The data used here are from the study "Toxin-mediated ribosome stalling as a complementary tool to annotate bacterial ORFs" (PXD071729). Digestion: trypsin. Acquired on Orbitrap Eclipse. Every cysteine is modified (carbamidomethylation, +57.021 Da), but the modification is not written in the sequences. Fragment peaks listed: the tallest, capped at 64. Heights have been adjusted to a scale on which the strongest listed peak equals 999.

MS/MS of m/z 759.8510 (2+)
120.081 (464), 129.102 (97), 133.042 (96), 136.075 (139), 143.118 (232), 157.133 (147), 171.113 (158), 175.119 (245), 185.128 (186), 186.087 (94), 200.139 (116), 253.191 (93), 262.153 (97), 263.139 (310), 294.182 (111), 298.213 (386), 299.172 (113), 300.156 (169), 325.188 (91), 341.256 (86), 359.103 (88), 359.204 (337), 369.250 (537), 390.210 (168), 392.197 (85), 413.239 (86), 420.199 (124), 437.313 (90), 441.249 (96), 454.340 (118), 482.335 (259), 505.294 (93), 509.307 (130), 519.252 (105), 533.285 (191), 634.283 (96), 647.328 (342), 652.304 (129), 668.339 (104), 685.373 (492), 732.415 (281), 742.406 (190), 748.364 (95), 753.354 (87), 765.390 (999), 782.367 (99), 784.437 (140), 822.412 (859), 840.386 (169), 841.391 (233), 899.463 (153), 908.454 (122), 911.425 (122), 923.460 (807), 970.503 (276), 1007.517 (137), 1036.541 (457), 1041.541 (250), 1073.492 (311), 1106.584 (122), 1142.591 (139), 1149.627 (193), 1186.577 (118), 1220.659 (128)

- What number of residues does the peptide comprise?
  13 residues long.

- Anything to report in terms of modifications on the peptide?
  No, nothing to report.

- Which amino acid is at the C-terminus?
  Lysine (K).

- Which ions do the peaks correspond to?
  - 294.182: y2 +FK
- 441.249: y3 +F
- 685.373: y5 +PF
- 784.437: y6 +V
- 899.463: y7 +D
- 970.503: y8 +A
- 1041.541: y9 +A
- 1142.591: y10 +T
- 129.102: y1-18
- 668.339: y5-17
- 359.103: b3-18
- 120.081: immonium F
- 133.042: immonium C(cam)

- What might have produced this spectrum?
  DTCTAADVPFFFK (99%)
Probable co-eluting peptide: ALLALLTGPPPDSPR (2+), giving y1 175.119, b2 185.128, b3 298.213, y3 359.204, b4 369.250, b5 482.335, y7 765.390, y8 822.412, y9 923.460, y10 1036.541, y11 1149.627, y12 1220.659